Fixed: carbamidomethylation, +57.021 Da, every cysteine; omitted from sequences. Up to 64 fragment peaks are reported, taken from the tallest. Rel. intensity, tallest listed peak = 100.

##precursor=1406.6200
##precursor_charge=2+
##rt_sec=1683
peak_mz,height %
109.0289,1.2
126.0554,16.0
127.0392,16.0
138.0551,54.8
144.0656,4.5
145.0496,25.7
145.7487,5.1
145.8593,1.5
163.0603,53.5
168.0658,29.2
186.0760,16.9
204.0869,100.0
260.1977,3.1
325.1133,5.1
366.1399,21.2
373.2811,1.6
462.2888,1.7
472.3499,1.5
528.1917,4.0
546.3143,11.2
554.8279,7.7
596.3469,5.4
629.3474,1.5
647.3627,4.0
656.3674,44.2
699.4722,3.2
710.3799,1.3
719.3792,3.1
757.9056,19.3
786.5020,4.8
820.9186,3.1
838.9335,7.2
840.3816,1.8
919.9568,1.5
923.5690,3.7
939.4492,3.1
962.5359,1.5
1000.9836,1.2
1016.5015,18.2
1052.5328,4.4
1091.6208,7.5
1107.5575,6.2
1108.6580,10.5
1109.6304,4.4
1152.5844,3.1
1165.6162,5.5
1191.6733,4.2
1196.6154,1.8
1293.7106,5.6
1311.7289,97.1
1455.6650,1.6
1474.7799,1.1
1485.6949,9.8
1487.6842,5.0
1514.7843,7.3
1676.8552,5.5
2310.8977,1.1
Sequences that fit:
#1 AN[+1702.5813]HSGAVVLLK isolated at M+1 - probable
Mods: an N-glycan of composition HexNAc2Hex8 on N2 | Formula: C113H191N17O64 | Bond coverage: 7 of 10
Fragment matches:
260.20,y2
373.28,y3
472.35,y4
699.47,y7
786.50,y8
923.57,y9
462.29,y9^2
962.54,b10
138.06,HexNAc fragment
144.07,HexNAc fragment
168.07,HexNAc-2H2O
186.08,HexNAc-H2O
204.09,HexNAc
366.14,HexHexNAc
528.19,Hex2HexNAc
554.83,Y0^2
656.37,Y1^2
757.91,Y2^2
838.93,Y3^2
919.96,Y4^2
1000.98,Y5^2
1108.66,Y0
1311.73,Y1
1676.86,Y3

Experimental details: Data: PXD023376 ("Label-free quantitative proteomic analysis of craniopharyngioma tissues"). The biological source of the sample is Homo sapiens. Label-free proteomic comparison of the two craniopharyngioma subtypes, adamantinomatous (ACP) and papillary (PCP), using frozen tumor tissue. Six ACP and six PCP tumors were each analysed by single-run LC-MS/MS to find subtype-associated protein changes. Frozen tumor tissue digested with trypsin; label-free nanoLC-MS/MS on Ultimate 3000 RSLC with EASY-Spray C18 50 cm column coupled to Q Exactive Plus, data-dependent top-15 HCD acquisition. Sample details: material: tumor tissue; clinical group: adamantinomatous craniopharyngioma. Proteins were digested with trypsin. Instrument used: Q Exactive Plus. Fragmentation used: HCD.